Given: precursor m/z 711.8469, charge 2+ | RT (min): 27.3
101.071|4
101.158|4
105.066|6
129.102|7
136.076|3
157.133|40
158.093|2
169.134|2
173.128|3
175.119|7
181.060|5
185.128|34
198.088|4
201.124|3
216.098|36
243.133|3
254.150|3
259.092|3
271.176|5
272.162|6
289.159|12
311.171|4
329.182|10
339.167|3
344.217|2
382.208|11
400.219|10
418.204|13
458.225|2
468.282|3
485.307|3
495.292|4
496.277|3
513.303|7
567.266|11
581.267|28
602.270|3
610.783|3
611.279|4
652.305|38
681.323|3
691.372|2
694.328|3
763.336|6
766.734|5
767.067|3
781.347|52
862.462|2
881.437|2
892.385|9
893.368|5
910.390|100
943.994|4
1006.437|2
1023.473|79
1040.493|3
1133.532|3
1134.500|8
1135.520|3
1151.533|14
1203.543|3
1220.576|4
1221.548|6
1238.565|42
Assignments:
immonium Q	101.071
immonium Y	136.076
a2+	157.133
y1-NH3+	158.093
int(LS-CO)	173.128
y1+	175.119
b2+	185.128
int(SQ-H2O)	198.088
int(LS)	201.124
int(SQ)	216.098
int(LE)	243.133
b3-H2O+	254.150
int(EE)	259.092
b3+	272.162
y2+	289.159
int(LSQ-H2O)	311.171
int(LSQ)	329.182
b4-H2O+	382.208
b4+	400.219
y3+	418.204
int(SQLE)	458.225
a5+	485.307
b5-H2O+	495.292
b5-NH3+	496.277
b5+	513.303
y9-H2O++	567.266
y4+	581.267
y10-H2O++	610.783
y10-NH3++	611.279
y5+	652.305
y6-H2O+	763.336
y6+	781.347
y7-H2O+	892.385
y7-NH3+	893.368
y7+	910.390
y8+	1023.473
y9-H2O+	1133.532
y9-NH3+	1134.500
y9+	1151.533
y10-NH3+	1221.548
y10+	1238.565
Best match: ALSQLEEAYENR 0.99
Modifications: none; Chemical formula: C60H95N17O23; Mass error: +0.4 ppm; Backbone bonds with an ion: 10 of 11; From protein: cysteine-S-conjugate beta-lyase (Amuc_2102, B2UPN3); Location: 380-391

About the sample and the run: Sample: Akkermansia muciniphila ATCC BAA-835. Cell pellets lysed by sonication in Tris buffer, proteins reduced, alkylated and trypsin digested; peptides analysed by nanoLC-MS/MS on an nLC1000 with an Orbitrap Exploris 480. Conditions of this sample: strain: MucT (ATCC BAA-835); material: cells; medium: basal medium; treatment: vehicle control; time: 21 h. The digesting enzyme was trypsin. Peptides were fragmented with HCD and the spectra were recorded on Orbitrap Exploris 480.